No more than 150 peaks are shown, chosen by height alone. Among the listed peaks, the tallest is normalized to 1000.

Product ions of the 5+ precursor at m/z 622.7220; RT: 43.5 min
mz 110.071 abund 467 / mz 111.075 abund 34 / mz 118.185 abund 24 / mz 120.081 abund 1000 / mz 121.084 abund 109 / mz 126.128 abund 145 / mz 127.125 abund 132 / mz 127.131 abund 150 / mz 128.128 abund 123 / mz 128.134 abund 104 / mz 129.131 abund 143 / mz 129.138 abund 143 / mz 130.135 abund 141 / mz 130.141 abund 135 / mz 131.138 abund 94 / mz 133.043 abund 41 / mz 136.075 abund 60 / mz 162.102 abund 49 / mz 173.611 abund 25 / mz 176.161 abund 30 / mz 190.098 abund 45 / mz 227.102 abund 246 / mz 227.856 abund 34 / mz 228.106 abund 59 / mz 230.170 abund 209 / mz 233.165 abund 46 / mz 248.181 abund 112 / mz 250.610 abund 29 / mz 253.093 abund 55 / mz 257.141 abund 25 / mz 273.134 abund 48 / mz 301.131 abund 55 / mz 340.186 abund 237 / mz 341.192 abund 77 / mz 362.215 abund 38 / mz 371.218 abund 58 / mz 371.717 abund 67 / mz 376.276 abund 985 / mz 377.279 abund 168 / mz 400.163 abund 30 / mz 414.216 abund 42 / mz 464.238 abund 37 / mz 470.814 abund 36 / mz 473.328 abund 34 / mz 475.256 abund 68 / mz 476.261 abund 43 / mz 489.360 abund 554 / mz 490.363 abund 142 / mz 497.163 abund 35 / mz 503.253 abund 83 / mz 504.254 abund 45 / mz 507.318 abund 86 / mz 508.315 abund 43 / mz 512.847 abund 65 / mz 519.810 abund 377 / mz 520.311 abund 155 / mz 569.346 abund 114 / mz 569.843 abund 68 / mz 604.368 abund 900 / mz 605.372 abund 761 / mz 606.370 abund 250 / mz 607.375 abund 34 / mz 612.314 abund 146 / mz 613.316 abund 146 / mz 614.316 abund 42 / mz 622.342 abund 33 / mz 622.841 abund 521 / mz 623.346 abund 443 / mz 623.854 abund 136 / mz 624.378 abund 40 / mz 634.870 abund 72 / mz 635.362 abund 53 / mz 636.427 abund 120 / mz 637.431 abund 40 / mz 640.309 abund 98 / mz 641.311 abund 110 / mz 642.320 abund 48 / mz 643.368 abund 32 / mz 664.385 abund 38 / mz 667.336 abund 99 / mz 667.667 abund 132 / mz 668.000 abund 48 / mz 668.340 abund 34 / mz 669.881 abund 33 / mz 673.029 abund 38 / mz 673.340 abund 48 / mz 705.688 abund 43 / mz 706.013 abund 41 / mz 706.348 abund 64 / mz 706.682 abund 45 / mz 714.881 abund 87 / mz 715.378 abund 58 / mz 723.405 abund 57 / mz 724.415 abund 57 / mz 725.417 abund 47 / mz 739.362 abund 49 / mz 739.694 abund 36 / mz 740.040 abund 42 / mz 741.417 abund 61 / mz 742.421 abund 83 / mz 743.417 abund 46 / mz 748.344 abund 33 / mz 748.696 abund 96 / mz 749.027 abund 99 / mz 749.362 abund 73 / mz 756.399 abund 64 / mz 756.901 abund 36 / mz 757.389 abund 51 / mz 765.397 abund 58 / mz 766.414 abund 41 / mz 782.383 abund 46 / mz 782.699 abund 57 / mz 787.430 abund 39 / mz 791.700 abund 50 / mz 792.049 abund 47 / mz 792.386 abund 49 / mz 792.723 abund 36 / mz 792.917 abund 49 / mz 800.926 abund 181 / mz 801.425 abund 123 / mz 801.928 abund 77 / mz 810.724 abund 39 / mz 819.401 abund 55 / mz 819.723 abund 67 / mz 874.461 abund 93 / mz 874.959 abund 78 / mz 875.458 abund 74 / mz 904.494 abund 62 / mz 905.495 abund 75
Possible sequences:
1) [TMT6plex]-LVRPEVDVMC[Carbamidomethyl]TAFHDN[Deamidated]EETFLK[TMT6plex] 45%
2) [TMT6plex]-LVRPEVDVMC[Carbamidomethyl]TAFHDNEETFLK[TMT6plex] isolated at M+1 45%
The 1 Da shift has two readings: isotope or deamidation.
Neutral mass: 3108.574 Da
Fragment annotation for the leading candidate:
- 110.071: imm. H
- 111.075: imm. H iso1
- 120.081: imm. F
- 121.084: imm. F iso1
- 126.128: reporter
- 127.125: reporter
- 127.131: reporter
- 128.128: reporter
- 128.134: reporter
- 129.131: reporter
- 129.138: reporter
- 130.135: reporter
- 130.141: reporter
- 131.138: reporter
- 133.043: imm. C(cam)
- 227.102: int. PE
- 228.106: int. PE iso1
- 230.170: tag ion
- 253.093: int. HD
- 376.276: y1
- 377.279: y1 iso1
- 400.163: int. FHD
- 489.360: y2
- 490.363: y2 iso1
- 497.163: int. HDN[Deamidated]E
- 519.810: b7 2+
- 520.311: b7 2+ iso1
- 569.346: b8 2+
- 569.843: b8 2+ iso1
- 634.870: b9 2+
- 636.427: y3
- 637.431: y3 iso1
- 667.336: b15 3+
- 667.667: b15 3+ iso1
- 668.000: b15 3+ iso2
- 668.340: b15 3+ iso3
- 705.688: b16 3+
- 714.881: b10 2+
- 715.378: b10 2+ iso1
- 748.696: b17 3+
- 749.027: b17 3+ iso1
- 749.362: b17 3+ iso2
- 756.399: b11-H2O 2+
- 756.901: b11-H2O 2+ iso1
- 765.397: b11 2+
- 782.383: y11-NH3 2+
- 791.700: b18 3+
- 800.926: b12 2+
- 801.425: b12 2+ iso1
- 801.928: b12 2+ iso2
- 874.461: b13 2+
- 874.959: b13 2+ iso1
- 875.458: b13 2+ iso2

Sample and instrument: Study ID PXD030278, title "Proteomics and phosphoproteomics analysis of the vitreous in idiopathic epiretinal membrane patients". Organism: Homo sapiens. Sample conditions: material: vitreous humor. Digestion was done with trypsin. Instrument used: Orbitrap Exploris 480. Fragmentation used: HCD.